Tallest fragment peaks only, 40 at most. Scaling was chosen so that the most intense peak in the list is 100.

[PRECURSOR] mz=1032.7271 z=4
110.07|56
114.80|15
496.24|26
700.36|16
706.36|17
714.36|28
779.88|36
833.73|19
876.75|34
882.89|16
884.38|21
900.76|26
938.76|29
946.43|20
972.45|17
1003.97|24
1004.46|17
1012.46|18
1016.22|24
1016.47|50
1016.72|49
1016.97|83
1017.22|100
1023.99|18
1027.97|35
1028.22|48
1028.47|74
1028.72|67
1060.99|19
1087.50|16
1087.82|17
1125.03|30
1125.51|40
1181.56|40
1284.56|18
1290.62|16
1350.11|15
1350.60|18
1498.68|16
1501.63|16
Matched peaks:
496.24: y(4)
1498.68: y(14)
882.89: y(16)++ +HE
1284.56: y(22)++
714.36: b(13)++
779.88: b(14)++ +M
1003.97: b(17)++ +WFD
1060.99: b(18)++ +N
1125.03: b(19)++ +Q
1181.56: b(20)++ +I
833.73: b(21)+++ +H
876.75: b(22)+++ +E
1350.11: b(23)++ +A
938.76: b(24)+++ +D
972.45: b(25)+++ +T
1016.22: precursor-CH4SO++++
1027.97: precursor-NH3++++
110.07: immonium H
1016.47: precursor-CH4SO++++ isotope
1016.72: precursor-CH4SO++++ 2nd isotope
1016.97: precursor-CH4SO++++ 3rd isotope
1028.22: precursor-NH3++++ isotope
1028.47: precursor-NH3++++ 2nd isotope
1028.72: precursor-NH3++++ 3rd isotope
Call: TGTLTQNRM[Oxidation]TVAHMWFDNQIHEADTTENQSGVSFDK selected as M+2
Confidence: 45%
Other candidates: TGTLTQNRMTVAHM[Oxidation]WFDNQIHEADTTENQSGVSFDK selected as M+2, 35%; TGTLTQNRMTVAH[Oxidation]MWFDNQIHEADTTENQSGVSFDK selected as M+2, 5%
The fragments leave the site open.
Protein's organism: Mus musculus

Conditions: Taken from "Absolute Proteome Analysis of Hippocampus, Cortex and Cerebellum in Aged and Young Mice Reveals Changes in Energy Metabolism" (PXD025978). Species: Mus musculus. Recorded for this sample: strain: C57BL/10J; extract: SDS lysate, MED FASP LysC and trypsin digest. Proteolysis: trypsin. For these measurements the instrument was Q Exactive HF and fragmentation was done by HCD.